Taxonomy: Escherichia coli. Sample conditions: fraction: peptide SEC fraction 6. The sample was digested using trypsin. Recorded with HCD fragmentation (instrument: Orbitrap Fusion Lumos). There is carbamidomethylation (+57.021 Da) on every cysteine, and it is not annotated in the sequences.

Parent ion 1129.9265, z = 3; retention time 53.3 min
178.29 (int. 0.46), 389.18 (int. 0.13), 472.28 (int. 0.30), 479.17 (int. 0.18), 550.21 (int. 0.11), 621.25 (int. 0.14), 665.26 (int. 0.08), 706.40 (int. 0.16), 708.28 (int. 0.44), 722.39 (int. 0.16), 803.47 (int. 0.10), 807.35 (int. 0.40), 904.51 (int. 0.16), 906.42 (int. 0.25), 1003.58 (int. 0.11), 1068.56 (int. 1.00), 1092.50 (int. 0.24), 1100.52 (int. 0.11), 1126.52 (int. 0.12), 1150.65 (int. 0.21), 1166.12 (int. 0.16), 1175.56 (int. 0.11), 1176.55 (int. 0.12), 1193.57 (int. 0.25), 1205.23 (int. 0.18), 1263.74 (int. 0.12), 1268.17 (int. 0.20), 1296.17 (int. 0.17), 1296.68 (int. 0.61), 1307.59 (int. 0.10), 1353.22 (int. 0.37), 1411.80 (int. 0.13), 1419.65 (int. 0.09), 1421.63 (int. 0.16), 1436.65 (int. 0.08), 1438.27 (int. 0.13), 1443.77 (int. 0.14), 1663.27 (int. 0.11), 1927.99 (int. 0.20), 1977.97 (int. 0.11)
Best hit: LAPACGLLGGFGLNEGALAATVSHDSHN(+0.98)IVVIGR, less likely; LAPACGLLGGFGLN(+0.98)EGALAATVSHDSHNIVVIGR, less likely
Same sequence; the site is what is uncertain.
Annotation, assuming the first: 1068.56 -> y32^3; 1166.12 -> y23^2; 1268.17 -> y25^2; 1296.68 -> y26^2; 1353.22 -> y27^2; 1438.27 -> y29^2